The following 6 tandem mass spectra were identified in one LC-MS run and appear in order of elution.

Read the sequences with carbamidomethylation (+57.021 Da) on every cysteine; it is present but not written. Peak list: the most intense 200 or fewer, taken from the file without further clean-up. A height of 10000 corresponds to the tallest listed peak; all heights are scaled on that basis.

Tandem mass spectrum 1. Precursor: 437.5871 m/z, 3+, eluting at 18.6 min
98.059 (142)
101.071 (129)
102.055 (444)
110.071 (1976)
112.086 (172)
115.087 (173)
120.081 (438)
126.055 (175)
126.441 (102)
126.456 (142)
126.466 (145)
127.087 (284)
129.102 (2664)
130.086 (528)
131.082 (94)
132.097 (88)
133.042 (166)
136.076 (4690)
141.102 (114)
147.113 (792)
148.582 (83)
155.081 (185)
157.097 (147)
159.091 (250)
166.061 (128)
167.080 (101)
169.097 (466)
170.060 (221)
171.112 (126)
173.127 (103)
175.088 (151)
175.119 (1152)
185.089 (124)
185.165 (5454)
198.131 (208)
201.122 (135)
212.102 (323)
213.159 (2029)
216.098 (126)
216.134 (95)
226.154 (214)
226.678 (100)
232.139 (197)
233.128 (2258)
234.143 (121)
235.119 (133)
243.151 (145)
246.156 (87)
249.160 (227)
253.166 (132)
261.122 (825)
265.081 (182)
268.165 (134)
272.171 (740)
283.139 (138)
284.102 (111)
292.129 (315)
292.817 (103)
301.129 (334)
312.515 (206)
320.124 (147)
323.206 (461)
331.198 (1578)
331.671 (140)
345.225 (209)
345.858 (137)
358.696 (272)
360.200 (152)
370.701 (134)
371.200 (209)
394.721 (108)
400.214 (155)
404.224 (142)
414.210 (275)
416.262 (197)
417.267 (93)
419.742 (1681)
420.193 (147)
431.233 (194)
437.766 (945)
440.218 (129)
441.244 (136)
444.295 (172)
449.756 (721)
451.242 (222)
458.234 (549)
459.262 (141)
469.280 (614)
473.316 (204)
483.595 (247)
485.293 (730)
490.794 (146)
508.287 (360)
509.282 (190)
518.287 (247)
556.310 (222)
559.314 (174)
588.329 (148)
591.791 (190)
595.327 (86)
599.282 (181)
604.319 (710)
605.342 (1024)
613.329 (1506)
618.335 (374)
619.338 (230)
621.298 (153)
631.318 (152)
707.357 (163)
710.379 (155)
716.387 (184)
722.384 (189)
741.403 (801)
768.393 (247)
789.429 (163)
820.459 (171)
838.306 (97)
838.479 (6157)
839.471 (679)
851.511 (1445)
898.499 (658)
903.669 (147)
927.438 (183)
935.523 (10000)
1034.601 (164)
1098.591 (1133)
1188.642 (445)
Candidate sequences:
- LVYPPKGPQPSK: near certain, 99%
Fragment annotation: 147.113 y1 +K, 234.143 y2 +S, 331.198 y3 +P, 459.262 y4 +Q, 556.310 y5 +P, 613.329 y6 +G, 838.479 y8 +PK, 419.742 y8^2+, 935.523 y9 +P, 312.515 y9^3+, 1098.591 y10 +Y, 213.159 b2 +LV, 129.102 y1-H2O, 130.086 y1-NH3, 216.134 y2-H2O, 157.097 y3-H2O^2+, 441.244 y4-H2O, 595.327 y6-H2O, 820.459 y8-H2O, 185.165 a2, 127.087 internal GP-CO, 155.081 internal GP, 226.154 internal PK, 233.128 internal YP-CO, 261.122 internal YP, 283.139 internal GPQ, 323.206 internal PPK, 508.287 internal PKGPQ, 605.342 internal PPKGPQ, 101.071 imm Q, 136.076 imm Y

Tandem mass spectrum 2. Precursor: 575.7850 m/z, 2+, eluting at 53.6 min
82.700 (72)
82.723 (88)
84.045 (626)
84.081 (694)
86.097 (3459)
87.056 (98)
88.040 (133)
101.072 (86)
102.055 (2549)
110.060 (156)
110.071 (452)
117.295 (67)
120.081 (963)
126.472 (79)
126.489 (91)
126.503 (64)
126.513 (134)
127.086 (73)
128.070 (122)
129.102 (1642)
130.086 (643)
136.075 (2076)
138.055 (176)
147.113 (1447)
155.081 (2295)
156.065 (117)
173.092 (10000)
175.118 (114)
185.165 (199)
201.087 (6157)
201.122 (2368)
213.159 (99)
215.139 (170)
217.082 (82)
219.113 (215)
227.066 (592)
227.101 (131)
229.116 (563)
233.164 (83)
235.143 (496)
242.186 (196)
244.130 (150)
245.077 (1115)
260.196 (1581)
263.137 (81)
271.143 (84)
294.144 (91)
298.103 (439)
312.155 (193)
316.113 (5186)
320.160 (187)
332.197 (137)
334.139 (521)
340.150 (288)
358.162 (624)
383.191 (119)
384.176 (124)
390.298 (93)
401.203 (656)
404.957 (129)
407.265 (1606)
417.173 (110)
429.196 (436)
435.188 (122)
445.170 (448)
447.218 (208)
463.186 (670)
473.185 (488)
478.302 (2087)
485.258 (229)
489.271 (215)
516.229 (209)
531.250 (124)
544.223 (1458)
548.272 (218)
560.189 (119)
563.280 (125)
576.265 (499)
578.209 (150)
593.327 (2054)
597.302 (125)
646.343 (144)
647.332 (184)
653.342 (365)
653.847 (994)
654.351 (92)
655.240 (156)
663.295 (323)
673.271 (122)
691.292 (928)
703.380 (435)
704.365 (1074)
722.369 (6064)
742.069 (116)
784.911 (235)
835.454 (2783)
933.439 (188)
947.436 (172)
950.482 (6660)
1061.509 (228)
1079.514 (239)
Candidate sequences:
- AEDIEDAFLK: near certain, 99%
Fragment annotation: 147.113 y1 +K, 260.196 y2 +L, 407.265 y3 +F, 478.302 y4 +A, 593.327 y5 +D, 722.369 y6 +E, 835.454 y7 +I, 950.482 y8 +D, 1079.514 y9 +E, 201.087 b2 +AE, 316.113 b3 +D, 429.196 b4 +I, 673.271 b6 +ED, 129.102 y1-H2O, 130.086 y1-NH3, 242.186 y2-H2O, 704.365 y6-H2O, 1061.509 y9-H2O, 298.103 b3-H2O, 173.092 a2, 401.203 a4, 201.122 internal DI-CO, 217.082 internal ED-CO, 219.113 internal AF, 227.066 internal ED-H2O, 229.116 internal DI, 245.077 internal ED, 332.197 internal AFL, 334.139 internal DAF, 340.150 internal EDI-H2O, 358.162 internal EDI, 473.185 internal DIED, 84.045 imm E-H2O, 84.081 imm K-NH3, 86.097 imm L/I, 88.040 imm D, 102.055 imm E, 120.081 imm F

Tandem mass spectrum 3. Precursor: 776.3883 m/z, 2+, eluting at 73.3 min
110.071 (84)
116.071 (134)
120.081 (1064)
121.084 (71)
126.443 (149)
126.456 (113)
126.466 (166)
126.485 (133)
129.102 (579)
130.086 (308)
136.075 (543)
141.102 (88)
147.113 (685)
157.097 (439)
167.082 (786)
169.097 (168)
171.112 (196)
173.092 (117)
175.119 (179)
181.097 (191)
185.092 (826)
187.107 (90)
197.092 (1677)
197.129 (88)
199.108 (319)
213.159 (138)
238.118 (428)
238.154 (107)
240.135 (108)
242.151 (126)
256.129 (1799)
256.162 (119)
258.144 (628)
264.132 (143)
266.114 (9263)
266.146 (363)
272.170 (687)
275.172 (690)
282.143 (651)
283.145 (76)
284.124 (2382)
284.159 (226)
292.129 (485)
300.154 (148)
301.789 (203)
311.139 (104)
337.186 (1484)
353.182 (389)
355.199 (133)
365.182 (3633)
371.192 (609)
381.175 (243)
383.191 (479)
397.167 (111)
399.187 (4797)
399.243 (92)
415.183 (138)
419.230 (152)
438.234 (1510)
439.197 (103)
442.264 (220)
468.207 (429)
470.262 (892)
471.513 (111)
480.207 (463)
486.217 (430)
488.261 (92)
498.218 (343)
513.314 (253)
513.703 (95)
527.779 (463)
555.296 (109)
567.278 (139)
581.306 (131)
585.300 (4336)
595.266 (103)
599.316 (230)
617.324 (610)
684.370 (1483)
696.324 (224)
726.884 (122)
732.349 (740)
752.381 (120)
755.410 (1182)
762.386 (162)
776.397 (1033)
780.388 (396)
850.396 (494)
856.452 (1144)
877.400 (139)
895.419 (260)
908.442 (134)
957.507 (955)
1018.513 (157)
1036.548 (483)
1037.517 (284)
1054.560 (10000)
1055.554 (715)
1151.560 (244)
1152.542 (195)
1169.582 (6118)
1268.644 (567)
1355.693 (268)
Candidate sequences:
- (fo)-APSVDPTTAVFYQK: very likely, 90%
Fragment annotation: 147.113 y1 +K, 275.172 y2 +Q, 438.234 y3 +Y, 585.300 y4 +F, 684.370 y5 +V, 755.410 y6 +A, 856.452 y7 +T, 957.507 y8 +T, 1054.560 y9 +P, 527.779 y9^2+, 1169.582 y10 +D, 1268.644 y11 +V, 1355.693 y12 +S, 726.884 y13^2+ +P, 197.092 b2 +(fo)-AP, 284.124 b3 +S, 383.191 b4 +V, 498.218 b5 +D, 595.266 b6 +P, 696.324 b7 +T, 129.102 y1-H2O, 130.086 y1-NH3, 258.144 y2-NH3, 1036.548 y9-H2O, 1037.517 y9-NH3, 1151.560 y10-H2O, 1152.542 y10-NH3, 266.114 b3-H2O, 365.182 b4-H2O, 480.207 b5-H2O, 850.396 b9-H2O, 169.097 a2, 256.129 a3, 355.199 a4, 567.278 a6, 157.097 internal PS-CO, 167.082 internal PS-H2O, 171.112 internal AV, 173.092 internal TA, 181.097 internal PT-H2O, 185.092 internal PS, 187.107 internal SV, 199.108 internal PT, 264.132 internal YQ-CO, 282.143 internal PTT-H2O, 283.145 internal FY-CO, 284.159 internal PSV, 292.129 internal YQ, 300.154 internal PTT, 311.139 internal FY, 371.192 internal PTTA, 399.187 internal PSVD, 415.183 internal DPTT, 419.230 internal TAVF, 439.197 internal FYQ, 470.262 internal PTTAV, 617.324 internal PTTAVF, 120.081 imm F, 136.075 imm Y, 121.084 imm F isotope

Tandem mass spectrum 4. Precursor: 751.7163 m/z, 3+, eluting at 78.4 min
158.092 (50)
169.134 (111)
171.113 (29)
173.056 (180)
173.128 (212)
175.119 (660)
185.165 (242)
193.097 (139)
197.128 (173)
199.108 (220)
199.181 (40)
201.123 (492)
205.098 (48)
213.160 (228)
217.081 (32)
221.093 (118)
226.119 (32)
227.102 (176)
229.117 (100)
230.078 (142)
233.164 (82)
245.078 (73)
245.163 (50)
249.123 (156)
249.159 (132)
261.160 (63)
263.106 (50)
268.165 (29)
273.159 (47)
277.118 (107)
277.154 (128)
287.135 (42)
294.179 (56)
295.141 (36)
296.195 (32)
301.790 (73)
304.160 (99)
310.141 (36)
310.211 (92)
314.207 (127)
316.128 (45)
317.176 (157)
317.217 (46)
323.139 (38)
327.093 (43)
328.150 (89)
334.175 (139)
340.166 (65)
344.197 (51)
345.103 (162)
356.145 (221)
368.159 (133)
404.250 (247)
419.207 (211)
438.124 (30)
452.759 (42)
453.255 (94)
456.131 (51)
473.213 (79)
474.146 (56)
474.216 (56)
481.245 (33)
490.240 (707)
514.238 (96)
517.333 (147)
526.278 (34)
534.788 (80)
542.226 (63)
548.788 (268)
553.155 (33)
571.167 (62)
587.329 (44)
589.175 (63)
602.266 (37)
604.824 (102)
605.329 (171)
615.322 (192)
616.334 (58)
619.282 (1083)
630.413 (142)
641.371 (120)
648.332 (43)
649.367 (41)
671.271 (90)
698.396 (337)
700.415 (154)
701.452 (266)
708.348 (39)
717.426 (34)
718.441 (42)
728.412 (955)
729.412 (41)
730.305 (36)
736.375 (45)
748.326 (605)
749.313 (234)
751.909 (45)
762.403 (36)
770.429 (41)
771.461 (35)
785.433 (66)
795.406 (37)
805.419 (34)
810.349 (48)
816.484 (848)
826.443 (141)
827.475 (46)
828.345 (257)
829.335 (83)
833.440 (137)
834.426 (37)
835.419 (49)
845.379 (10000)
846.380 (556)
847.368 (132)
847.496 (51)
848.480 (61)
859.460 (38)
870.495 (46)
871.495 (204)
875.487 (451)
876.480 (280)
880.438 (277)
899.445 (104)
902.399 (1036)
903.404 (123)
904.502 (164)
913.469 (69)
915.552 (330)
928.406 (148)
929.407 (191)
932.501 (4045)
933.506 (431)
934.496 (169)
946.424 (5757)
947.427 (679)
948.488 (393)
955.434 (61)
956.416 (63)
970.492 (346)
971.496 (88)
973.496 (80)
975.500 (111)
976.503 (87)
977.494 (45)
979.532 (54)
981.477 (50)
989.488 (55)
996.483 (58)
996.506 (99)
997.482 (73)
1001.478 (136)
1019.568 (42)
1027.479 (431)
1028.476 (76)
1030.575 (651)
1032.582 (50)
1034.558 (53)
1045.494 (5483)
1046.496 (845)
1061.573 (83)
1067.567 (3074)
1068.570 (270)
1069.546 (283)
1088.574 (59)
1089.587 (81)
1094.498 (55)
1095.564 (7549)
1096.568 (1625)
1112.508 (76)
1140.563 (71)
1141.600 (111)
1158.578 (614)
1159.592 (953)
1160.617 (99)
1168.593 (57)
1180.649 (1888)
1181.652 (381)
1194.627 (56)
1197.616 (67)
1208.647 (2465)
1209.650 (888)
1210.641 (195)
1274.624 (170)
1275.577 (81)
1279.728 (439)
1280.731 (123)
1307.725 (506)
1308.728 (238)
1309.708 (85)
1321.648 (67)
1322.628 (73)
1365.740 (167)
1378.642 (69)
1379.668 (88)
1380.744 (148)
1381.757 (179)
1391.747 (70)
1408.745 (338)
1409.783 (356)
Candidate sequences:
- VM(diox)RPVLFGYIVTPEEWER: very likely, 85%
Fragment annotation: 175.119 y1 +R, 304.160 y2 +E, 490.240 y3 +W, 619.282 y4 +E, 310.141 y4^2+, 748.326 y5 +E, 845.379 y6 +P, 946.424 y7 +T, 1045.494 y8 +V, 1158.578 y9 +I, 1321.648 y10 +Y, 263.106 b2 +VM(diox), 419.207 b3 +R, 615.322 b5 +PV, 728.412 b6 +L, 875.487 b7 +F, 932.501 b8 +G, 1095.564 b9 +Y, 1208.647 b10 +I, 604.824 b10^2+, 1307.725 b11 +V, 975.500 b16^2+, 158.092 y1-NH3, 287.135 y2-NH3, 473.213 y3-NH3, 828.345 y6-NH3, 928.406 y7-H2O, 929.407 y7-NH3, 1027.479 y8-H2O, 1140.563 y9-H2O, 1391.747 b12-NH3, 587.329 a5, 700.415 a6, 904.502 a8, 1067.567 a9, 1180.649 a10, 1279.728 a11, 169.134 internal PV-CO, 171.113 internal TP-CO, 173.128 internal VT-CO, 185.165 internal VL-CO, 193.097 internal GY-CO, 197.128 internal PV, 199.108 internal TP, 201.123 internal VT, 205.098 internal FG, 213.160 internal VL, 221.093 internal GY, 227.102 internal PE, 233.164 internal LF-CO, 249.159 internal YI-CO, 261.160 internal LF, 277.154 internal YI, 296.195 internal IVT-H2O, 310.211 internal PVL, 314.207 internal IVT, 316.128 internal EW, 328.150 internal TPE, 334.175 internal GYI, 356.145 internal PEE, 368.159 internal FGY, 481.245 internal LFGY, 542.226 internal PEEW, 671.271 internal PEEWE, 729.412 b6 isotope, 846.380 y6 isotope, 933.506 b8 isotope, 947.427 y7 isotope, 1028.476 y8-H2O isotope, 1046.496 y8 isotope, 1068.570 a9 isotope, 1096.568 b9 isotope, 1181.652 a10 isotope, 1209.650 b10 isotope, 1280.731 a11 isotope, 1308.728 b11 isotope

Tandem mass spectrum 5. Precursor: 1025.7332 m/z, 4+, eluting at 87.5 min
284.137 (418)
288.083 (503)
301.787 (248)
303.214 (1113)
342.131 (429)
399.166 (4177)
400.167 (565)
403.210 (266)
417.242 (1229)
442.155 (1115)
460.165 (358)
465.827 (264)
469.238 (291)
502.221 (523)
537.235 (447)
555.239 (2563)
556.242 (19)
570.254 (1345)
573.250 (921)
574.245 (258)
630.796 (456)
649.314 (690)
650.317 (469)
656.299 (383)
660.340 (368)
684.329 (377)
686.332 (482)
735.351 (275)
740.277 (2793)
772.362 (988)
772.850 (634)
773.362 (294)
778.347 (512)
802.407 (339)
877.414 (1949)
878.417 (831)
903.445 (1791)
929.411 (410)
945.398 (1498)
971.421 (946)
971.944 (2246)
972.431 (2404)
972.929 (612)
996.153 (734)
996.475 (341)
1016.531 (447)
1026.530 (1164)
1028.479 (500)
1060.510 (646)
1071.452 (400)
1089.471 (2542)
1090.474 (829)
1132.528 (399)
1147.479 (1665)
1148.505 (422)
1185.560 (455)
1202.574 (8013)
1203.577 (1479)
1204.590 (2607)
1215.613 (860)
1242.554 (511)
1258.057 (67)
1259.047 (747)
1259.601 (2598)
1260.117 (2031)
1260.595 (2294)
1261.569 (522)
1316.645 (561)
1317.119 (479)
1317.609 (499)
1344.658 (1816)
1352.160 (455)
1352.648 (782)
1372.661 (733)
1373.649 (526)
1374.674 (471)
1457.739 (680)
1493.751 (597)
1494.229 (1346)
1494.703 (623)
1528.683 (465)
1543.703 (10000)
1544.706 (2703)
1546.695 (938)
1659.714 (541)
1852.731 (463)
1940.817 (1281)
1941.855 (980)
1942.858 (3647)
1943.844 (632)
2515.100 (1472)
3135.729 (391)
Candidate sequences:
- EDFKPTQGGEIGITLN(deam)GDATLPWDPEDPLDVEACDRK: very likely, 90%
Fragment annotation: 303.214 y2 +RK, 649.314 y5 +ACD, 778.347 y6 +E, 877.414 y7 +V, 1543.703 y13, 772.362 y13^2+, 1941.855 y16 +PWD, 971.421 y16^2+, 1089.471 b10, 1202.574 b11 +I, 1259.601 b12 +G, 1372.661 b13 +I, 502.221 b4-H2O, 1071.452 b10-H2O, 1185.560 b11-NH3, 1242.554 b12-NH3, 288.083 internal N(deam)GD, 342.131 internal DPE, 399.166 internal PWD, 570.254 internal PTQGGE, 400.167 internal PWD isotope, 650.317 y5 isotope, 878.417 y7 isotope, 1090.474 b10 isotope, 1203.577 b11 isotope, 1260.595 b12 isotope, 1544.706 y13 isotope

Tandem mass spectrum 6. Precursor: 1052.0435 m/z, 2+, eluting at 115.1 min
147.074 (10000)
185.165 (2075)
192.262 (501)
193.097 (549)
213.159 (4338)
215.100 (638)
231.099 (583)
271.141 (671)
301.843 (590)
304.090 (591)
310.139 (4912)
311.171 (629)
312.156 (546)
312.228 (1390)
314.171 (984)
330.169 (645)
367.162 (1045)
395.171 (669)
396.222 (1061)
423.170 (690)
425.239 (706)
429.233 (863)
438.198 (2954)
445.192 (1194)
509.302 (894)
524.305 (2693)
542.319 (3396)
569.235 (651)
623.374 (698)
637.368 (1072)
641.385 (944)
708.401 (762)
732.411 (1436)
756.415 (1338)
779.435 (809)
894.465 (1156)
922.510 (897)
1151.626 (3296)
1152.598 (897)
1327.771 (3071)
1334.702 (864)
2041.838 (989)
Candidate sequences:
- VIVTEVDPINALQAAMAGYQ: near certain, 99%
Fragment annotation: 147.074 y1 +Q, 310.139 y2 +Y, 367.162 y3 +G, 438.198 y4 +A, 569.235 y5 +M, 213.159 b2 +VI, 312.228 b3 +V, 542.319 b5 +TE, 641.385 b6 +V, 756.415 b7 +D, 1151.626 b11, 524.305 b5-H2O, 623.374 b6-H2O, 185.165 a2, 215.100 internal VD, 231.099 internal TE, 271.141 internal QAA, 312.156 internal VDP, 396.222 internal PINA, 423.170 internal MAGY, 425.239 internal VDPI, 429.233 internal VTEV, 445.192 internal TEVD, 637.368 internal PINALQ

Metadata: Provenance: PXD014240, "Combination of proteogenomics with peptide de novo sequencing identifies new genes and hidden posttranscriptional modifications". Species: Sordaria macrospora. Recorded for this sample: strain: R19027 (wild type); genotype: wild type; genome: PRJNA391581; material: mycelium; time: 7 days; medium: BMM liquid medium; method: trypsin digestion, pH 8. The proteins underwent trypsin digestion.